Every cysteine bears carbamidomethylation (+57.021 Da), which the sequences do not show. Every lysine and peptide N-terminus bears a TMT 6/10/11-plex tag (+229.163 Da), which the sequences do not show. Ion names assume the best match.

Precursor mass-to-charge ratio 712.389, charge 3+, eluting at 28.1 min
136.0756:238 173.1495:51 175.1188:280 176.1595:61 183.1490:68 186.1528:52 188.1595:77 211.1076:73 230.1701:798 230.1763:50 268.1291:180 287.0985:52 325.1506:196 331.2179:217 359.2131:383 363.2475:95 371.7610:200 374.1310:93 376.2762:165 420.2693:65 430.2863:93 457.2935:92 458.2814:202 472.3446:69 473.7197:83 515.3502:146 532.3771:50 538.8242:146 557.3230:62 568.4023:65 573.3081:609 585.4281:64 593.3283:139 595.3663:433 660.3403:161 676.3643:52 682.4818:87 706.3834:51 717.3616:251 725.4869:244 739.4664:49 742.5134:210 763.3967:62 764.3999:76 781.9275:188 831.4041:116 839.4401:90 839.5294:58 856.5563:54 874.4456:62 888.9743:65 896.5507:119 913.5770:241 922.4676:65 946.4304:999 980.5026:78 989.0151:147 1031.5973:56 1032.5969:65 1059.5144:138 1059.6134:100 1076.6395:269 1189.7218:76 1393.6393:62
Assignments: 175.1188 y1 +R, 532.3771 y2 +K, 742.5134 y4 +PI, 371.7610 y4++, 856.5563 y5 +N, 913.5770 y6 +G, 457.2935 y6++, 1076.6395 y7 +Y, 538.8242 y7++, 1189.7218 y8 +I, 595.3663 y8++, 781.9275 y12++, 839.4401 y13++ +D, 888.9743 y14++ +V, 359.2131 b1 +E, 458.2814 b2 +V, 573.3081 b3 +D, 660.3403 b4 +S, 717.3616 b5 +G, 831.4041 b6 +N, 946.4304 b7 +D, 1059.5144 b8 +I, 1393.6393 b11 +YGN, 515.3502 y2-NH3, 725.4869 y4-NH3, 363.2475 y4-NH3++, 839.5294 y5-NH3, 420.2693 y5-NH3++, 896.5507 y6-NH3, 1059.6134 y7-NH3, 331.2179 a1, 430.2863 a2, 706.3834 parent-H2O+++, 287.0985 internal-GND, 374.1310 internal-DSGN, 568.4023 internal-PIK, 136.0756 imm Y, 230.1701 whole tag
First choice: EVDSGNDIYGNPIKR
Estimated confidence: confident
Formula: C87[13C]8H153N23[15N]2O30 | Monoisotopic mass: 2134.1424 Da | Matched intensity: 78% | Bond coverage: 13 of 14 | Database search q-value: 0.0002 | Protein match: Metalloproteinase inhibitor 2 (Timp2, P30121) | Residues: 54-68 | Precursor neutral mass: 2134.145 Da

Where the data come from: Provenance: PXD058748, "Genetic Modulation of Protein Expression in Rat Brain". The sample is from Rattus norvegicus. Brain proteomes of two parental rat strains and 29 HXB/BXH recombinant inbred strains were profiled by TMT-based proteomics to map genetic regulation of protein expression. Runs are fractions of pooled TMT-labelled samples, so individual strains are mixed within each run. Experimental condition: material: whole brain. The enzyme used for digestion was trypsin. How were the spectra acquired? On Orbitrap Fusion, using HCD.